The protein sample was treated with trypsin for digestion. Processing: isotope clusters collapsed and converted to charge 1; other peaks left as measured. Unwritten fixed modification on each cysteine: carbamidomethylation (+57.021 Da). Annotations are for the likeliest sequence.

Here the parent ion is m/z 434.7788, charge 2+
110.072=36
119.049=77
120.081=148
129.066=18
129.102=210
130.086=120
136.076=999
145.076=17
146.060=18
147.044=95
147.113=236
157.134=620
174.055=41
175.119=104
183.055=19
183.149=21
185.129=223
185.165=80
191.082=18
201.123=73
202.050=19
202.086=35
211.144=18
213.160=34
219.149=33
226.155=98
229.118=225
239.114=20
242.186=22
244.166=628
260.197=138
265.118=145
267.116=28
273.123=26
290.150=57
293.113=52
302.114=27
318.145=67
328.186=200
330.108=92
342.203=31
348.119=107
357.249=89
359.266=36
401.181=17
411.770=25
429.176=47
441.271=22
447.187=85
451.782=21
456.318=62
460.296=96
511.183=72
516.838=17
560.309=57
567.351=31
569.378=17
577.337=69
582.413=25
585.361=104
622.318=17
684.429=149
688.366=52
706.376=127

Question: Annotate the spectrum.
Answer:
* 147.113 = y1+ +K
* 244.166 = y2+ +P
* 357.249 = y3+ +L
* 456.318 = y4+ +V
* 585.361 = y5+ +E
* 684.429 = y6+ +V
* 185.129 = b2+ +AL
* 129.102 = y1-H2O+
* 130.086 = y1-NH3+
* 226.155 = y2-H2O+
* 567.351 = y5-H2O+
* 157.134 = a2+
* 328.186 = internal VEV
* 342.203 = internal LVE
* 441.271 = internal LVEV

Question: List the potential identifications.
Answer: ALVEVLPK
Est. probability: 99%
Alternatives: none found

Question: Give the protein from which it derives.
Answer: Evolutionarily conserved signaling intermediate in Toll pathway, mitochondrial (SFRICE_014834, A0A2H1VPY2, Spodoptera frugiperda), residues 90 to 97; number of other genes with the same peptide: 1.

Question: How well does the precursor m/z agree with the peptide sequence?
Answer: Error in ppm: +0.1 (calculated m/z 434.7788).

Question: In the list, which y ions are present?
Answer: y1, y2, y3, y4, y5 and y6.

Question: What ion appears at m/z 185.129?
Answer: m/z 185.129, ion b2+, the first 2 residues (AL), charge 1+.